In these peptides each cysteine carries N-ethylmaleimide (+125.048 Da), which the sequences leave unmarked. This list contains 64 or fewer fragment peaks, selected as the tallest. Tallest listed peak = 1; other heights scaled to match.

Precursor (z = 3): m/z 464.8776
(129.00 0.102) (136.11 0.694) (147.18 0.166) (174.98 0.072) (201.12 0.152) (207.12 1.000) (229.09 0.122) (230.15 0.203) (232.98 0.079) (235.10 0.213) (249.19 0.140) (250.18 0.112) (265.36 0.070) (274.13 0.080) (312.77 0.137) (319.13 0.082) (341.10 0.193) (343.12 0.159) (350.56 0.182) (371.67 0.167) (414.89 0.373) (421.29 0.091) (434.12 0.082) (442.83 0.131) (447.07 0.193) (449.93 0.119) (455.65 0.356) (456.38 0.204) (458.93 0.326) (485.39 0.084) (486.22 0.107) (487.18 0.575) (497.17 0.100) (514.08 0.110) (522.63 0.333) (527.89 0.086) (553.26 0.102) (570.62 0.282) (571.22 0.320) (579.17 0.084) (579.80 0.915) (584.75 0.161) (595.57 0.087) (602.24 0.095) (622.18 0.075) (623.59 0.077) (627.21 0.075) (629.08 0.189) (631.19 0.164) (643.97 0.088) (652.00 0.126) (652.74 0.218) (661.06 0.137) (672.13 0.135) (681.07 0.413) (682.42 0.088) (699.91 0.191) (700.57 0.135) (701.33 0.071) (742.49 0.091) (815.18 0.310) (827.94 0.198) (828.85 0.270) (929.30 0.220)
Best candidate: AYNDTFGHPAGDK - 0.99
Mods: none | Bonds covered: 10 of 12 | Residues whose order the peaks leave open: P9-A10, G11-D12
Fragment matches:
  147.18 y(1)
  319.13 y(3)
  487.18 y(5)
  312.77 y(6)^2
  681.07 y(7)
  341.10 y(7)^2
  414.89 y(8)^2
  929.30 y(9)
  522.63 y(10)^2
  579.80 y(11)^2
  661.06 y(12)^2
  235.10 b(2)
  174.98 b(3)^2
  623.59 b(12)^2
  129.00 y(1)-18
  447.07 b(4)-17
  207.12 a(2)
  458.93 precursor-18^3
  136.11 imm. Y

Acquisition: Digestion was done with trypsin. Setup: Orbitrap Fusion Lumos, HCD. Expect fragment mass errors of up to 0.5 m/z.